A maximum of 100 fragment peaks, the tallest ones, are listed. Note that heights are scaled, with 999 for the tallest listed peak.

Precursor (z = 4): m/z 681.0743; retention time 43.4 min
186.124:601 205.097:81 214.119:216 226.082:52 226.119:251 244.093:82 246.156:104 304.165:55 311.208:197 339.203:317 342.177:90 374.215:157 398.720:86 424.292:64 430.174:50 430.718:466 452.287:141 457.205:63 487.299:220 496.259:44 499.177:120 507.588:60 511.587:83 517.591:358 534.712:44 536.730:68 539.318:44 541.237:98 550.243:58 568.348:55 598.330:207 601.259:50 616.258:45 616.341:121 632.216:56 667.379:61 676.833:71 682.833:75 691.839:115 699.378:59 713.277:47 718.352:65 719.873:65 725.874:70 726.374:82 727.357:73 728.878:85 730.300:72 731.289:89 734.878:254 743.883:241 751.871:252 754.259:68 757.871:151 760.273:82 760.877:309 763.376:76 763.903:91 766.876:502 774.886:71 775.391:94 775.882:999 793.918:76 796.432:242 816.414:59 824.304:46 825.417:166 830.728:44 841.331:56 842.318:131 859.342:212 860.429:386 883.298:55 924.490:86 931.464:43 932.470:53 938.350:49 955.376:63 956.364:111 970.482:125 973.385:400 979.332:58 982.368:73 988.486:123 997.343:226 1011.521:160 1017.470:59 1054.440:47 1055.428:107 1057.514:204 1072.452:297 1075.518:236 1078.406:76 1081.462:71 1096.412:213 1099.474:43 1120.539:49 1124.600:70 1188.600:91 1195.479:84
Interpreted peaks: none made
Possible identities: no confident match
Measured neutral mass: 2720.268 Da

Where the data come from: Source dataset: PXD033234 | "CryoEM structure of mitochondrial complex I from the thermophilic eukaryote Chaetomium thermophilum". Sample source (organism): Thermochaetoides thermophila. The proteins underwent trypsin digestion. How were the spectra acquired? On Orbitrap Fusion Lumos, using HCD.